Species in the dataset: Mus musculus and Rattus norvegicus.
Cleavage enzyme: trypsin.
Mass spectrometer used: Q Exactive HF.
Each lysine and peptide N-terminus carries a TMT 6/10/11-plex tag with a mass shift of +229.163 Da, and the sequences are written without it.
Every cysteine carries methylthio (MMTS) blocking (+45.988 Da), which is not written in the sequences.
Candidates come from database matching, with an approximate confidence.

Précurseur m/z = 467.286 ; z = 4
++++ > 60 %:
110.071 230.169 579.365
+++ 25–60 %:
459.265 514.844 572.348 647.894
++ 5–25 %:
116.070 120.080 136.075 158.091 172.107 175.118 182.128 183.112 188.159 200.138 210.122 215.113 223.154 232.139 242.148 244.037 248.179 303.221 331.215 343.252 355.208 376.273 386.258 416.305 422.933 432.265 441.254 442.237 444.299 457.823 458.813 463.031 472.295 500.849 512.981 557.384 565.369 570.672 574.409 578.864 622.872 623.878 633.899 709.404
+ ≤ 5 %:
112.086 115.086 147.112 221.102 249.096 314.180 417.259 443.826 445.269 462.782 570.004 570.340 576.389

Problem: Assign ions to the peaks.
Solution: 110.071: immonium H, 112.086: immonium R-NH3, 158.091: y1-NH3, 175.118: y1, 215.113: y2-NH3, 230.169: intact tag, 232.139: y2, 242.148: internal-IQ, 303.221: a1, 314.180: y3-NH3, 331.215: b1, 355.208: y6 2+, 416.305: a2, 432.265: b7 3+, 441.254: y4-H2O, 442.237: y4-NH3, 444.299: b2, 457.823: b4 2+, 459.265: y4, 462.782: prec-H2O 4+, 463.031: prec-NH3 4+, 514.844: b5 2+, 557.384: b3, 572.348: y5, 579.365: b6 2+, 647.894: b7 2+, 709.404: y6

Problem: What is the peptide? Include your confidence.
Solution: TLLKNEHIQVGR
Certainty: 99%

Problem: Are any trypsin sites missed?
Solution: The peptide has 1, after K4.

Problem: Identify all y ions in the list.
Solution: y1, y2, y4, y5 and y6.